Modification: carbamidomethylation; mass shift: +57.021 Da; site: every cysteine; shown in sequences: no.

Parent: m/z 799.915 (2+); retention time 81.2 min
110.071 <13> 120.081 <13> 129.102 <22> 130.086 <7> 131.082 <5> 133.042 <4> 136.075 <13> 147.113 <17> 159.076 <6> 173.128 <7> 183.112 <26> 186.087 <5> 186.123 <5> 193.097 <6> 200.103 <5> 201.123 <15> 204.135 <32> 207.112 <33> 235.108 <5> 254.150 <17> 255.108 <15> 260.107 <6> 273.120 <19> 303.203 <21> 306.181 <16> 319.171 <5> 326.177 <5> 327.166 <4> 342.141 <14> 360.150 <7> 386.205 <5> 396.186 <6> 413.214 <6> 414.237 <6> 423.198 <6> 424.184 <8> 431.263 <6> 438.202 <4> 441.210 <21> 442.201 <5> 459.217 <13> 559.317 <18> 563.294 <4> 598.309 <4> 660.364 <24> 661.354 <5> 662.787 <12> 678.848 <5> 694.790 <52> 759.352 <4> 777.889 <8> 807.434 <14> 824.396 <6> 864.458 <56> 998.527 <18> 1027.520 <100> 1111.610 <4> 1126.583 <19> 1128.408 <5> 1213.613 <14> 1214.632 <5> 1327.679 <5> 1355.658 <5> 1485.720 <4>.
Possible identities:
1) ISANSVYGFTGAQVGK (high)
Monoisotopic mass: 1597.8100 Da | Backbone bonds with an ion: 14 of 15 | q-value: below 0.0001 | Observed mass: 1597.815 Da | Residues the ladder does not order: G11-A12
What each peak is: 120.081 imm F, 129.102 y1-H2O, 130.086 y1-NH3, 131.082 SA-CO internal, 136.075 imm Y, 147.113 y1, 159.076 SA internal, 173.128 a2, 183.112 b2-H2O, 186.087 AN internal, 186.123 y2-H2O, 200.103 AQ internal, 201.123 b2, 204.135 y2, 254.150 b3-H2O, 255.108 SAN-H2O internal, 273.120 SAN internal, 303.203 y3, 360.150 SANS internal, 386.205 b4, 414.237 y4-NH3, 431.263 y4, 559.317 y6, 598.309 y12-H2O²⁺, 660.364 y7, 807.434 y8, 864.458 y9, 1027.520 y10, 1126.583 y11, 1213.613 y12, 1327.679 y13, 1485.720 y15

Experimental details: Origin (species): Nematostella vectensis. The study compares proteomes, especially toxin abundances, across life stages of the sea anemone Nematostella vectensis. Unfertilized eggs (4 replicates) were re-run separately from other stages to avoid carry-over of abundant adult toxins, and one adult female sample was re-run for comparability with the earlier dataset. The enzyme used for digestion was trypsin. Measured on Q Exactive (HCD).